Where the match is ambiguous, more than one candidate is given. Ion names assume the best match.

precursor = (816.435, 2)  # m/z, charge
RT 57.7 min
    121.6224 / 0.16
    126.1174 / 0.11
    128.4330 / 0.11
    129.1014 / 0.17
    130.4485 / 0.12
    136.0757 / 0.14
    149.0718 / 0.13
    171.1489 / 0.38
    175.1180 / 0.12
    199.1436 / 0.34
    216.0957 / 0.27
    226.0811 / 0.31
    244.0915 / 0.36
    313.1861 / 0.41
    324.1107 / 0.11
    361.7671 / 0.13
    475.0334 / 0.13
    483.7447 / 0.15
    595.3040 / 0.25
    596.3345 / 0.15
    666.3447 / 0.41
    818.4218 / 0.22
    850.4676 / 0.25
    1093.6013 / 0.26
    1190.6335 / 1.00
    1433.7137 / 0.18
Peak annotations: 595.3040 y5 | 666.3447 y6 +A | 850.4676 y8 +AI | 1093.6013 y11 +TAA | 1190.6335 y12 +P | 1433.7137 y14 +NE | 199.1436 b2 +VV | 313.1861 b3 +N | 129.1014 y1-18 | 171.1489 a2 | 216.0957 int. NE-28 | 226.0811 int. NE-18 | 244.0915 int. NE | 136.0757 imm(Y)
Assignment: VVNEPTAAAIAYGLDK
Certainty: 0.90
Chemical formula: C73H118N18O24; Calculated monoisotopic mass: 1630.8566 Da; Source protein: Endoplasmic reticulum chaperone BIP (ASPBRDRAFT_25437, A0A1L9V1X6); Residues: 217-232; Taxon: Aspergillus brasiliensis; Neutral mass: 1630.855 Da; Order not shown by the fragments: T6-A8, A9-I10, Y12-K16

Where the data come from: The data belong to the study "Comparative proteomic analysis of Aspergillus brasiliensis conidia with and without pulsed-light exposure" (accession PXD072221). Sampled organism(s): Aspergillus brasiliensis CBS 101740. The sample: strain: CBS 101740; material: conidia; treatment: pulsed light; dose: 1.24 J/cm2. Digestion enzyme: trypsin. Run on Q Exactive HF.